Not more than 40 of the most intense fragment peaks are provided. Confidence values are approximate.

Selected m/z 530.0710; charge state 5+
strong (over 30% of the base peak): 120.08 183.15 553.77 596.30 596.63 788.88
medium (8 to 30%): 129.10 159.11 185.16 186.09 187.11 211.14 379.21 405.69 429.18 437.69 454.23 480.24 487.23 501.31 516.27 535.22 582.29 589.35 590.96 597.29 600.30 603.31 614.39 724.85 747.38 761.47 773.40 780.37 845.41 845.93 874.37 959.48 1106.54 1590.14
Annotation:
379.21 → y3
516.27 → y4
773.40 → y6
959.48 → y8
480.24 → y8^2
1106.54 → y9
553.77 → y9^2
603.31 → y10^2
724.85 → y12^2
788.88 → y13^2
845.41 → y14^2
596.30 → y15^3
600.30 → b7
747.38 → b8
780.37 → y13-NH3^2
454.23 → b5-H2O
582.29 → b7-H2O
185.16 → a2
183.15 → internal LP-CO
186.09 → internal GGA
211.14 → internal LP
120.08 → imm(F)
596.63 → y15^3 iso1
Suggested sequence: LVDSGGAFLPLQDQVFADKEHFGR
Confidence in the match: almost certain
Monoisotopic mass: 2645.3238 Da; Cleavages seen: 12 of 23; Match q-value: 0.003; Observed mass: 2645.319 Da; Termini: one end was not made by the enzyme

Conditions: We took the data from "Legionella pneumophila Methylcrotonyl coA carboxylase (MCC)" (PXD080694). Species in the dataset: Legionella pneumophila subsp. pneumophila and Legionella pneumophila subsp. pneumophila str. Philadelphia 1. Conditions of this sample: strain: Philadelphia 1 (ATCC 33152); extract: StrepXT affinity purification, SDS-PAGE gel band. The peptides result from digestion with trypsin. Spectra from Orbitrap Exploris 240.